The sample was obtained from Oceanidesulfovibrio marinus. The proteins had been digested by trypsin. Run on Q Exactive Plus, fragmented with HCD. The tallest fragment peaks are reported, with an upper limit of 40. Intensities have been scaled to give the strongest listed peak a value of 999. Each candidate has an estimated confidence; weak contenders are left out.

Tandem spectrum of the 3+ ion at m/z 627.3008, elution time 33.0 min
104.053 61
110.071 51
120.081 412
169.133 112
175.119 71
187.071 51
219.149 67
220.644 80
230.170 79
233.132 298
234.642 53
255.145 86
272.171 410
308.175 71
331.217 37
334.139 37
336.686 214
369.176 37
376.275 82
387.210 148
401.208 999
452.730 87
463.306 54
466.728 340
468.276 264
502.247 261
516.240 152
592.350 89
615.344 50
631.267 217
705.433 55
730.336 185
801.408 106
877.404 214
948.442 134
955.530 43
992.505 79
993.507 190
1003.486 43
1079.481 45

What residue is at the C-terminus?
Arginine, written R.

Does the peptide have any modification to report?
Reportable modification: yes; a TMT 6/10/11-plex tag on the N-terminus.

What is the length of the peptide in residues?
The peptide has 14 residues.

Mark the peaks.
175.12 y1
272.17 y2
516.24 y4
631.27 y5
730.34 y6
877.40 y7
948.44 y8
1079.48 y9
331.22 b1
468.28 b2
234.64 b2^2+
615.34 b3
308.18 b3^2+
336.69 b4^2+
801.41 b5
466.73 b6^2+
1003.49 b7
502.25 b7^2+
255.15 y2-17
187.07 int GE
334.14 int FGE
104.05 imm. M
110.07 imm. H
120.08 imm. F
230.17 whole tag

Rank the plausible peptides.
[+229.1629]-THFGEMAFVDDEPR, probability 99%

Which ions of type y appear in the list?
y1, y2, y4, y5, y6, y7, y8 and y9.